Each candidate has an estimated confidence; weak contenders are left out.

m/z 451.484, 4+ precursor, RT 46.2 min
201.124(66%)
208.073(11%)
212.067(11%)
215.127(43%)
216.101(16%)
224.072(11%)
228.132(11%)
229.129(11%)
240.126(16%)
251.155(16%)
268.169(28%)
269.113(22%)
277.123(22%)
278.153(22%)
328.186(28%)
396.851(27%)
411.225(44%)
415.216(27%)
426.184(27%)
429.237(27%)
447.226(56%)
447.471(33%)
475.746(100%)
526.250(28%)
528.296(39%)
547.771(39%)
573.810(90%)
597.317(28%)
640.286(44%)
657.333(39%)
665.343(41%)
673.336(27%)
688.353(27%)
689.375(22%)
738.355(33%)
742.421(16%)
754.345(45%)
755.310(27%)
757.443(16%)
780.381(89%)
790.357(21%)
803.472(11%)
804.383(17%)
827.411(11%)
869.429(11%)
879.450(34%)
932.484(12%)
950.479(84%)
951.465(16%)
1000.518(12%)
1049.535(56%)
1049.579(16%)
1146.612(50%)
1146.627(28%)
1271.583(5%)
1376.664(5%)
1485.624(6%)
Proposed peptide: VDLTNNPVAVDHIHMK
Confidence: 0.99
Observed mass: 1801.907 Da
Stretches of unproven order: V1-L3, P7-V8, M15-K16
Interpreted peaks: y2 +MK (278.15), y3 +H (415.22), y4 +I (528.30), y5 +H (665.34), y6 +D (780.38), y7 +V (879.45), y8 +A (950.48), y8^2 (475.75), y10 +PV (1146.61), y10^2 (573.81), b3 +VDL (328.19), b4 +T (429.24), b6 +NN (657.33), y8-18 (932.48), b4-18 (411.23), b5-17 (526.25), b6-17 (640.29), precursor-17^4 (447.23)

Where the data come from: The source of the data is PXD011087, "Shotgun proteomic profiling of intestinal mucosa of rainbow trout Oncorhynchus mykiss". This one is from Oncorhynchus mykiss. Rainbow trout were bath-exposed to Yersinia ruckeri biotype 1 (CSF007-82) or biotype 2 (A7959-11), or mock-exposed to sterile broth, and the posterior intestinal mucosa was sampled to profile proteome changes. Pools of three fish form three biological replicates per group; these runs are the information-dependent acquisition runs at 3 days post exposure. Recorded for this sample: material: posterior intestinal mucosa; treatment: Yersinia ruckeri biotype 2 (A7959-11) bath exposure; time: 3 days post exposure; extract: FASP tryptic digest. Enzyme: trypsin. Spectrometer: TripleTOF 5600.